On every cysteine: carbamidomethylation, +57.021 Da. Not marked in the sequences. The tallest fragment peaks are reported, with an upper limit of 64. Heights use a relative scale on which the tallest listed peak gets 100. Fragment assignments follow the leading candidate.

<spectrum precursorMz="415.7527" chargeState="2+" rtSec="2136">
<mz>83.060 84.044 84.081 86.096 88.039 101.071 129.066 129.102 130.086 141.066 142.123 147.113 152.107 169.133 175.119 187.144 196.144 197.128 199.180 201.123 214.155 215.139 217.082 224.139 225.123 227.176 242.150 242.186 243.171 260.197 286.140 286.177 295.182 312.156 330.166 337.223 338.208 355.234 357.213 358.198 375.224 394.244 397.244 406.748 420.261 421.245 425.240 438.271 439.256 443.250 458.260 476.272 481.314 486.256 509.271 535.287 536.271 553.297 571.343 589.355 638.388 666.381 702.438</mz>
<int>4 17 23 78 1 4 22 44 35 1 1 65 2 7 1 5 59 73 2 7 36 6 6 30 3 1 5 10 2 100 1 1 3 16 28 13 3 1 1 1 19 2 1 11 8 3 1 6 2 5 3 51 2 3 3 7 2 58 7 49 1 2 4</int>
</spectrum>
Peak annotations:
- y2, 260.197
- Imm-L/I, 86.096
- internal-LT-H2O, 197.128
- y1, 147.113
- b5-H2O, 553.297
- y4, 476.272
- y5, 589.355
- y1-H2O, 129.102
- a2, 214.155
- y1-NH3, 130.086
- b2-H2O, 224.139
- internal-LTD, 330.166
- Imm-K-NH3, 84.081
- y3, 375.224
- Imm-Q-NH3, 84.044
- internal-LTD-H2O, 312.156
- b3-H2O, 337.223
- precursor-H2O^2, 406.748
- y2-H2O, 242.186
- y5-H2O, 571.343
- internal-TD, 217.082
- internal-LT, 215.139
- b4-H2O, 438.271
- b2, 242.150
- internal-ILTD, 443.250
- internal-LT-CO, 187.144
- a1, 101.071
- y6, 702.438
- b2-NH3, 225.123
- y4-H2O, 458.260
- y5^2, 295.182
- b3-NH3, 338.208
- b4-NH3, 439.256
- internal-IL-CO, 199.180
- y2-NH3, 243.171
- b6-H2O, 666.381
- internal-IL, 227.176
- y3-NH3, 358.198
- Imm-D, 88.039
- b3, 355.234
- y5-H2O^2, 286.177
- y3-H2O, 357.213
First choice: QILTDIK - 99%
Elemental formula: C37H67N9O12; Precursor error: -0.1 ppm; Intensity explained: 86%; Cleavages seen: 6 of 6; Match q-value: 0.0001; Protein: Ribosomal 40S subunit protein S13 (KIW84_053920, A0A9D4WRP5); Taxon: Pisum sativum

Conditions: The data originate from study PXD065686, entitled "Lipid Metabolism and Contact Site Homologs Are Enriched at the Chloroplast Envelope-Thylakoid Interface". Sample source (organism): Lathyrus oleraceus. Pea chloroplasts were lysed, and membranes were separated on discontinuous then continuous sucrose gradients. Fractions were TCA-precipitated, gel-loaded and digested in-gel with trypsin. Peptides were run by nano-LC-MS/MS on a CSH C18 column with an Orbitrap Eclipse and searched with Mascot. Sample details: material: chloroplast membrane fraction; extract: sucrose gradient membrane fraction, in-gel tryptic digest. Enzymatic digestion was performed using trypsin. Analysis was carried out on Orbitrap Eclipse.